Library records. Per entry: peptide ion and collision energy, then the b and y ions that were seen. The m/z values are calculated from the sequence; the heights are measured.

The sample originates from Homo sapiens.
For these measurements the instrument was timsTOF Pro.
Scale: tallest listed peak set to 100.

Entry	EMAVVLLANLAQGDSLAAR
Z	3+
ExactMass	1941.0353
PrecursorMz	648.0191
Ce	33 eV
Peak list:
mz=261.09 | int=41 | ann=b2+,
mz=317.19 | int=13 | ann=y3+,
mz=332.13 | int=61 | ann=b3+,
mz=431.20 | int=67 | ann=b4+,
mz=517.31 | int=55 | ann=y5+,
mz=530.26 | int=37 | ann=b5+,
mz=632.34 | int=39 | ann=y6+,
mz=643.35 | int=29 | ann=b6+,
mz=689.36 | int=100 | ann=y7+,
mz=756.43 | int=33 | ann=y15++,
mz=756.43 | int=25 | ann=b7+,
mz=817.42 | int=67 | ann=y8+,
mz=827.47 | int=33 | ann=b8+,
mz=888.45 | int=24 | ann=y9+,
mz=1001.54 | int=32 | ann=y10+,
mz=1054.60 | int=31 | ann=b10+,
mz=1115.58 | int=43 | ann=y11+,
mz=1186.62 | int=30 | ann=y12+,
mz=1299.70 | int=14 | ann=y13+

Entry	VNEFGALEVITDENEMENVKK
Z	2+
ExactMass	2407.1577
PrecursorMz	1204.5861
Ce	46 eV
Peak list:
mz=343.16 | int=100 | ann=b3+,
mz=488.32 | int=32 | ann=y4+,
mz=617.36 | int=85 | ann=y5+,
mz=731.37 | int=71 | ann=b7+,
mz=860.41 | int=40 | ann=b8+,
mz=959.48 | int=73 | ann=b9+,
mz=1235.56 | int=68 | ann=y10+,
mz=1449.69 | int=52 | ann=y12+,
mz=1548.76 | int=61 | ann=y13+

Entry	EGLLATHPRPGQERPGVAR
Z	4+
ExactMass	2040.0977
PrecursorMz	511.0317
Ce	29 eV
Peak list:
mz=488.27 | int=100 | ann=b9++,
mz=499.30 | int=47 | ann=y5+,
mz=533.79 | int=76 | ann=y10++,
mz=660.37 | int=81 | ann=y12++,
mz=820.44 | int=47 | ann=b15++

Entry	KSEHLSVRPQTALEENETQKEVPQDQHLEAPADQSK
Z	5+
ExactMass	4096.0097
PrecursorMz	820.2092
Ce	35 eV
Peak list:
mz=234.14 | int=61 | ann=y2+,
mz=479.75 | int=86 | ann=y9++,
mz=612.30 | int=64 | ann=y11++,
mz=645.32 | int=51 | ann=y6+,
mz=716.36 | int=100 | ann=y7+,
mz=782.37 | int=7 | ann=y14++,
mz=845.40 | int=36 | ann=y8+,
mz=853.45 | int=8 | ann=b15++,
mz=896.43 | int=42 | ann=y16++,
mz=937.52 | int=47 | ann=b8+,
mz=958.48 | int=64 | ann=y9+,
mz=1025.51 | int=58 | ann=b18++

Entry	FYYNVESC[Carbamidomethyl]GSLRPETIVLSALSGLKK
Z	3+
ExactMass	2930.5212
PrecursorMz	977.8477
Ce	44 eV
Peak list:
mz=275.21 | int=65 | ann=y2+,
mz=311.14 | int=86 | ann=b2+,
mz=445.31 | int=67 | ann=y4+,
mz=474.20 | int=50 | ann=b3+,
mz=532.35 | int=52 | ann=y5+,
mz=588.25 | int=100 | ann=b4+,
mz=615.40 | int=73 | ann=y12++,
mz=645.43 | int=22 | ann=y6+,
mz=687.31 | int=88 | ann=b5+,
mz=716.47 | int=53 | ann=y7+,
mz=738.83 | int=6 | ann=b12++,
mz=803.50 | int=33 | ann=y8+,
mz=806.49 | int=73 | ann=y15++,
mz=816.36 | int=14 | ann=b6+,
mz=863.04 | int=66 | ann=y16++,
mz=903.39 | int=33 | ann=b7+,
mz=916.58 | int=49 | ann=y9+,
mz=935.06 | int=50 | ann=y18++,
mz=1015.08 | int=63 | ann=y19++,
mz=1015.65 | int=59 | ann=y10+,
mz=1058.59 | int=46 | ann=y20++,
mz=1123.11 | int=83 | ann=y21++,
mz=1172.65 | int=66 | ann=y22++,
mz=1229.67 | int=34 | ann=y23++,
mz=1311.20 | int=27 | ann=y24++,
mz=1392.73 | int=27 | ann=y25++

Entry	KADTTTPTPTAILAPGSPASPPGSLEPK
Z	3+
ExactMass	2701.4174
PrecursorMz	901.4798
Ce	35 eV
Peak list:
mz=573.32 | int=48 | ann=y5+,
mz=618.31 | int=74 | ann=b6+,
mz=656.36 | int=85 | ann=b13++,
mz=691.88 | int=100 | ann=b14++,
mz=696.36 | int=77 | ann=y15++,
mz=824.45 | int=50 | ann=y8+,
mz=939.99 | int=79 | ann=b20++,
mz=1079.57 | int=47 | ann=y11+,
mz=1085.55 | int=90 | ann=b11+,
mz=1198.63 | int=52 | ann=b12+,
mz=1223.63 | int=49 | ann=y13+,
mz=1320.68 | int=22 | ann=y14+

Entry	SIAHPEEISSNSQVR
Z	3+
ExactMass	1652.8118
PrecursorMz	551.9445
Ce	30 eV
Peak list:
mz=272.16 | int=49 | ann=b3+,
mz=489.28 | int=100 | ann=y4+,
mz=603.32 | int=41 | ann=y5+,
mz=690.35 | int=62 | ann=y6+,
mz=764.36 | int=47 | ann=b7+,
mz=777.38 | int=55 | ann=y7+